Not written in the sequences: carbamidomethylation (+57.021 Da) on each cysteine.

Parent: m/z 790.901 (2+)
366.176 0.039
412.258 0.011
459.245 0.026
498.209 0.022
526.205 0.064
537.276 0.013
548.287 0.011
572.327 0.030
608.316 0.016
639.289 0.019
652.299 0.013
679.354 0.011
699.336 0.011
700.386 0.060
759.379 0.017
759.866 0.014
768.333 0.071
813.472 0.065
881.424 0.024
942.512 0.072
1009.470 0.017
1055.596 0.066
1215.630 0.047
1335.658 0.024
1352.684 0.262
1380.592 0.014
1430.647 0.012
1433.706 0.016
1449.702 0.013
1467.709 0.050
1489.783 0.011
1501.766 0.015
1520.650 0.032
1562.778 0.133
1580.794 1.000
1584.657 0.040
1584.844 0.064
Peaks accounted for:
* 459.245 = y3
* 572.327 = y4
* 700.386 = y5
* 813.472 = y6
* 942.512 = y7
* 1055.596 = y8
* 1215.630 = y9
* 608.316 = y9²⁺
* 1352.684 = y10
* 1467.709 = y11
* 366.176 = b3
* 526.205 = b4
* 639.289 = b5
* 768.333 = b6
* 881.424 = b7
* 1009.470 = b8
* 1335.658 = y10-NH3
* 1449.702 = y11-H2O
* 498.209 = a4
* 1580.794 = precursor
Plausible peptides:
* LDHCLELQLFHR | 99%
Modified residues: only the fixed ones
Chemical formula: C70H109N21O19S
Calculated mass: 1579.7929 Da
Explained intensity: 82%
Bond coverage: 9 of 11
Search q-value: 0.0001
Protein: Spectrin alpha chain, non-erythrocytic 1 (Sptan1, P16546)
Protein's organism: Mus musculus

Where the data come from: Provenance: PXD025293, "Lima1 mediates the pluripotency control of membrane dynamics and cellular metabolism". Source organism: Mus musculus. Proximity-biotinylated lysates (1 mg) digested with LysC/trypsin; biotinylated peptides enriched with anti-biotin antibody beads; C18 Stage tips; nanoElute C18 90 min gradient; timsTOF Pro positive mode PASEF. Protein digestion was performed with trypsin. Instrument = timsTOF Pro. Fragment peaks have been charge-reduced to 1+ wherever their charge could be determined.